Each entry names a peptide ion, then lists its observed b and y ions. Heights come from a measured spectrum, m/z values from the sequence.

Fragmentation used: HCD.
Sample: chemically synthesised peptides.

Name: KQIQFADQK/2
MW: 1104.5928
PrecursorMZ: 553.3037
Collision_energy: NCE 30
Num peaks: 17
147.1128 27 y1
257.1608 67 b2
275.1714 81 y2
370.2449 20 b3
390.1983 19 y3
461.2354 21 y4
480.2509 8 b8++
489.2562 4 y8++
498.3035 8 b4
608.3038 36 y5
645.3719 10 b5
716.4090 13 b6
736.3624 31 y6
831.4359 100 b7
849.4465 92 y7
959.4945 21 b8
977.5051 51 y8

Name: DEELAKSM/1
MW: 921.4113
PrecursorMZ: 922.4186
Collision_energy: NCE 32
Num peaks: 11
237.0903 3 y2
245.0768 42 b2
365.1853 32 y3
374.1194 100 b3
436.2224 13 y4
487.2035 34 b4
549.3065 4 y5
558.2406 15 b5
686.3356 2 b6
773.3676 16 b7
807.3917 2 y7

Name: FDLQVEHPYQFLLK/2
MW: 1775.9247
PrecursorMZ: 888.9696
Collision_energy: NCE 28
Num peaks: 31
147.1128 26 y1
260.1969 35 y2
263.1026 19 b2
373.2809 11 y3
376.1867 17 b3
504.2453 31 b4
520.3494 13 y4
523.2951 5 y8++
603.3137 21 b5
629.2986 17 b10++
637.3506 11 y10++
648.4079 7 y5
701.3799 15 y11++
702.8328 21 b11++
732.3563 20 b6
757.9219 85 y12++
759.3748 9 b12++
811.4713 7 y6
815.4354 12 y13++
815.9169 8 b13++
869.4152 42 b7
908.5240 100 y7
1045.5829 54 y8
1129.5312 5 b9
1174.6255 57 y9
1257.5898 20 b10
1273.6940 37 y10
1401.7526 6 y11
1404.6583 24 b11
1517.7423 31 b12
1630.8264 21 b13

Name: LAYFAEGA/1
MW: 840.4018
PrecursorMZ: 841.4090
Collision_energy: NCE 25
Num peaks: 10
185.1284 2 b2
276.1190 8 y3
347.1561 13 y4
348.1918 38 b3
494.2245 37 y5
495.2602 36 b4
566.2973 66 b5
657.2878 36 y6
695.3399 100 b6
752.3614 34 b7